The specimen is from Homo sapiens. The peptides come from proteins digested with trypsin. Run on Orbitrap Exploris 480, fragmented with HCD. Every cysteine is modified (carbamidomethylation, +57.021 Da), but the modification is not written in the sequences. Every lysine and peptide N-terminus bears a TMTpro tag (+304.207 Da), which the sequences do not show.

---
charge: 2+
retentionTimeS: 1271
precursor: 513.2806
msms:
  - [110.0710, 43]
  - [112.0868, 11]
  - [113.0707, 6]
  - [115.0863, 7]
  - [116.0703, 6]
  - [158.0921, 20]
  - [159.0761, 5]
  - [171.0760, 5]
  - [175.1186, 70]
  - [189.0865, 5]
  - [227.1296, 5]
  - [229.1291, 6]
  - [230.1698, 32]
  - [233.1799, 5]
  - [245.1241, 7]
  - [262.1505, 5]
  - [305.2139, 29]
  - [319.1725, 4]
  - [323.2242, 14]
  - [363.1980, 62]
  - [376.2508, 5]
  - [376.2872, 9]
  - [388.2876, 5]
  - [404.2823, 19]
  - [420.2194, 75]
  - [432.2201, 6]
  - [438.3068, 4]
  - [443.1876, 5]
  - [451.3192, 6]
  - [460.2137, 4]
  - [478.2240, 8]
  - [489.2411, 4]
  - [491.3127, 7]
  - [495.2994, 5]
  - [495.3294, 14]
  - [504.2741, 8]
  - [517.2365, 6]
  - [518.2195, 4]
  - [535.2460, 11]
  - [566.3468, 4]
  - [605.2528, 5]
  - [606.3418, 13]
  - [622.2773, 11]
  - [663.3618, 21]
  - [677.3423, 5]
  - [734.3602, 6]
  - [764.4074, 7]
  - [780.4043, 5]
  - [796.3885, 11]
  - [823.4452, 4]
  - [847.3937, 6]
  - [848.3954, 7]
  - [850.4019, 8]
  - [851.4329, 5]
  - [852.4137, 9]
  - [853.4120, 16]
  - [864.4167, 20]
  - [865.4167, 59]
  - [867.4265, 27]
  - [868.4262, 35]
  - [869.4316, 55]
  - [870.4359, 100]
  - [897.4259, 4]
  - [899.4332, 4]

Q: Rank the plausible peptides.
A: VSN(deam)SSAR (prob. 99%)

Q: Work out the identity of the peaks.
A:
immonium R-NH3: 112.09
y_1-NH3: 158.09
y_1: 175.12
y_2-NH3: 229.13
cleaved tag: 305.21
a_1: 376.29
b_1: 404.28
y_4: 420.22
b_2: 491.31
precursor-H2O 2+: 504.27
y_5-H2O: 517.24
y_5-NH3: 518.22
y_5: 535.25
y_6-NH3: 605.25
b_3: 606.34
y_6: 622.28
b_5: 780.40

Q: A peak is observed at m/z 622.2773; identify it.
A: m/z: 622.2773 | Ion: y_6 | Description: the last 6 residues (SNSSAR), charge 1+

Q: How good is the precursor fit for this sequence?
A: The mass error is -0.7 ppm, as the calculated m/z is 513.2810.